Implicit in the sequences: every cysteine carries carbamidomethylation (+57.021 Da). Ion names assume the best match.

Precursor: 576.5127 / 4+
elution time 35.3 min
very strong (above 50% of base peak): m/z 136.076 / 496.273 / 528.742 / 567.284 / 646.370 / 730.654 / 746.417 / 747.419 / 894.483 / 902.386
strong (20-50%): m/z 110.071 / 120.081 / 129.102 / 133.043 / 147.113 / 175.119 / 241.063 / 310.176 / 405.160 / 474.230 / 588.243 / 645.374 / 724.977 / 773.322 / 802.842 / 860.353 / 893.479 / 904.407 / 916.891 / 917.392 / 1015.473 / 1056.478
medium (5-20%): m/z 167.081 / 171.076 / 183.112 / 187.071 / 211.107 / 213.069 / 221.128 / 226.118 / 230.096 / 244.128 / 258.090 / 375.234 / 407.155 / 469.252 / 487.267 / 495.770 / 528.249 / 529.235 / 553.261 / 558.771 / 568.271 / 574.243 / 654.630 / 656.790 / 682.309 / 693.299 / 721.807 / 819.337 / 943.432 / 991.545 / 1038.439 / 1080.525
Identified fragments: y1 at 147.113; y2 at 310.176; y4 at 553.261; y5 at 682.309; y7 at 902.386; y8 at 1015.473; y10^2+ at 656.790; y12^2+ at 802.842; y13^2+ at 860.353; y14^2+ at 916.891; y16^2+ at 1038.439; y17^3+ at 730.654; y1-H2O at 129.102; b2-NH3 at 211.107; internal YEN at 407.155; immonium H at 110.071; immonium C(cam) at 133.043; immonium Y at 136.076; y14^2+ iso1 at 917.392
Best match: LNDKLDYECHIGYENEYK
Confidence in the match: 0.99
Also possible: none found
PTMs: only the fixed ones
Molecular formula: C101H147N25O35S
Theoretical neutral mass: 2302.0212 Da
Matched intensity: 35%
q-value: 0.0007
Protein's organism: Rattus norvegicus
Measured neutral mass: 2302.022 Da
Stretches of unproven order: D3-K4, Y7-E8, C9-H10, G12-Y13, N15-E16
Probably co-isolated: CPFTGNVSIR (2+, m/z 575.79): y1 at 175.119; b2 at 258.090; y3 at 375.234; b3 at 405.160; y7 at 746.417; y8 at 893.479

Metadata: The biological material was derived from Rattus norvegicus. Conditions of this sample: material: decellularized polycaprolactone fiber reinforced biotube. Enzyme: trypsin. Fragmentation: HCD; instrument: Orbitrap Fusion.